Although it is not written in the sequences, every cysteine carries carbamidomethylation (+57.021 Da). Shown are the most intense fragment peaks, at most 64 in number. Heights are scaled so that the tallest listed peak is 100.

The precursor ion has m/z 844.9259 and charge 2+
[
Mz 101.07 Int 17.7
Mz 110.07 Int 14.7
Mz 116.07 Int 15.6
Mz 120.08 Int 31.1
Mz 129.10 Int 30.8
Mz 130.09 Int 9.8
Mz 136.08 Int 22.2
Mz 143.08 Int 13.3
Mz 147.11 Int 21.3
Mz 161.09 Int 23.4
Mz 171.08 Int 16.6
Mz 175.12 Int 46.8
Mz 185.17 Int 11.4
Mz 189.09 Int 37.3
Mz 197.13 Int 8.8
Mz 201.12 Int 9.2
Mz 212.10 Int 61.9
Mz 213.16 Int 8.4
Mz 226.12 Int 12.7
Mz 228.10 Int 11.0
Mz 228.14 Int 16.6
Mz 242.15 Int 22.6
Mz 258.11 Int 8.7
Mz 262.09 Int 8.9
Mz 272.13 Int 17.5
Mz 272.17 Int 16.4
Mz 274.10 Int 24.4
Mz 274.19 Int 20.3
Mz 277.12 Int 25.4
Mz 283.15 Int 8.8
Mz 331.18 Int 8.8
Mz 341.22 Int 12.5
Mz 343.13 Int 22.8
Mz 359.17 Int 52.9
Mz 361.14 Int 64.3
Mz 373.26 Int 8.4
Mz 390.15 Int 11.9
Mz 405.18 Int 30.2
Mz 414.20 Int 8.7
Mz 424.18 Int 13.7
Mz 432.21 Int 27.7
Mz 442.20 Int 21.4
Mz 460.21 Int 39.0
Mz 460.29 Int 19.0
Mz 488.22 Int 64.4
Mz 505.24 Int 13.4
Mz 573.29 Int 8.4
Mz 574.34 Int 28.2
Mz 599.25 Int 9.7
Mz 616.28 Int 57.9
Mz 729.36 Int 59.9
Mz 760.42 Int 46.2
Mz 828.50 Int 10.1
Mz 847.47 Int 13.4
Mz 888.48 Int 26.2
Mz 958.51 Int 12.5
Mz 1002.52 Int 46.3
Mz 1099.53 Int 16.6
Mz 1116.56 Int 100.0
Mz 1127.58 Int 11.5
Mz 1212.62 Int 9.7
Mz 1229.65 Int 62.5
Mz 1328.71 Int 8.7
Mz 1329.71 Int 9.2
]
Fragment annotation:
175.12 → y1
274.19 → y2
373.26 → y3
460.29 → y4
574.34 → y5
760.42 → y6
888.48 → y7
1002.52 → y8
1116.56 → y9
1229.65 → y10
1328.71 → y11
189.09 → b2
361.14 → b4
460.21 → b5
573.29 → b6
1099.53 → y9-NH3
1212.62 → y10-NH3
171.08 → b2-H2O
228.10 → b3-H2O
343.13 → b4-H2O
442.20 → b5-H2O
161.09 → a2
432.21 → a5
185.17 → internal VI-CO
213.16 → internal VI
228.14 → internal IN
272.13 → internal GDV
274.10 → internal TGD
101.07 → immonium Q
1329.71 → y11 iso1
Candidate sequences:
* STGDVINNQWNSVVR, confident, 99%
Mods: none | Mass error: +5.6 ppm | Share of listed intensity explained: 53% | Bond coverage: 12 of 14 | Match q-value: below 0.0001 | Protein match: Meiotic sister chromatid recombination protein 1 (CAALFM_CR09140CA, A0A1D8PTW2) | Location: 687-701

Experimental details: Sample species: Candida albicans. For digestion, trypsin was used. The instrument was LTQ Orbitrap Elite, and the fragmentation method was HCD.